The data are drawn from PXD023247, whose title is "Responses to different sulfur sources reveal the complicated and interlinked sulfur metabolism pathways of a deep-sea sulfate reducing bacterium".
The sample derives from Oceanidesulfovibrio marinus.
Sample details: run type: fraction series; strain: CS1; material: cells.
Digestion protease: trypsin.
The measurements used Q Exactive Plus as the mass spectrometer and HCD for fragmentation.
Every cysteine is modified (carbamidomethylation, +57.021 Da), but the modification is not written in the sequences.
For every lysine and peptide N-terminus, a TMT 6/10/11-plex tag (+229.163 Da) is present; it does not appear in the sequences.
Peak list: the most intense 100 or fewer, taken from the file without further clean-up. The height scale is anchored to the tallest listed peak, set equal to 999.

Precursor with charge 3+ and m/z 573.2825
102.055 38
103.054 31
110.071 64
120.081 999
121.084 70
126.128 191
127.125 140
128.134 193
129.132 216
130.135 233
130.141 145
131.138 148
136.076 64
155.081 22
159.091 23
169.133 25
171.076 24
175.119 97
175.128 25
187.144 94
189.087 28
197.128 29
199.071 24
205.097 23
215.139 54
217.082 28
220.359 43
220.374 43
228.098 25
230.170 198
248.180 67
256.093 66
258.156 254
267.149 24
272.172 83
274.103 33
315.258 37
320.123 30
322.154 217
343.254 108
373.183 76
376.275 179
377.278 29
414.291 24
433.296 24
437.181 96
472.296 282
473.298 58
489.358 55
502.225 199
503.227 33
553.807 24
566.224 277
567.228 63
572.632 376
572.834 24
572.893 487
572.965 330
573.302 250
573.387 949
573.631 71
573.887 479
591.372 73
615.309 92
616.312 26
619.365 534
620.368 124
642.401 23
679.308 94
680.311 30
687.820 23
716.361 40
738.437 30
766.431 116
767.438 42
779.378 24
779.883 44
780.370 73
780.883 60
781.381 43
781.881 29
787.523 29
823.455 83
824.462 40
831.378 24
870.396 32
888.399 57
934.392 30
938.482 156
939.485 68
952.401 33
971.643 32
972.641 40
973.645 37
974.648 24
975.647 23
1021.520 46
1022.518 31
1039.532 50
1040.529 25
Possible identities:
1) LEFFGDTLEDM[+15.9949]R (99%)
Chemical formula: C73[13C]4H117N16[15N]O25S
Monoisotopic mass: 1716.8232 Da
Cleavages seen: 11 of 11
Source protein: Transcription-repair-coupling factor (mfd, A0ABX6NC67)
Position in protein: 191-202
Species: Oceanidesulfovibrio marinus
Neutral mass: 1716.826 Da
Annotated peaks: Imm-E at 102.055, Imm-F at 120.081, Imm-F 13C at 121.084, reporter at 126.128, reporter at 127.125, reporter at 128.134, reporter at 129.132, reporter at 130.135, reporter at 130.141, reporter at 131.138, y1 at 175.119, int. TL-CO at 187.144, int. DT-CO at 189.087, int. TL-H2O at 197.128, int. DT-H2O at 199.071, int. FG at 205.097, int. TL at 215.139, int. DT at 217.082, tag ion at 230.170, int. GDT-H2O at 256.093, y2-CH4SO at 258.156, int. GDT at 274.103, a1 at 315.258, int. FGD at 320.123, y2 at 322.154, b1 at 343.254, y3-CH4SO at 373.183, y3 at 437.181, b2 at 472.296, b2 13C at 473.298, y4-CH4SO at 502.225, y4-CH4SO 13C at 503.227, y4 at 566.224, y4 13C at 567.228, a3 at 591.372, y5-CH4SO at 615.309, y5-CH4SO 13C at 616.312, b3 at 619.365, b3 13C at 620.368, y5 at 679.308, y5 13C at 680.311, y6-CH4SO at 716.361, a4 at 738.437, b4 at 766.431, b4 13C at 767.438, b5 at 823.455, b5 13C at 824.462, y7-CH4SO at 831.378, y8-CH4SO at 888.399, y8-H2O at 934.392, b6 at 938.482, b6 13C at 939.485, y8 at 952.401, b7-H2O at 1021.520, b7-H2O 13C at 1022.518, b7 at 1039.532, b7 13C at 1040.529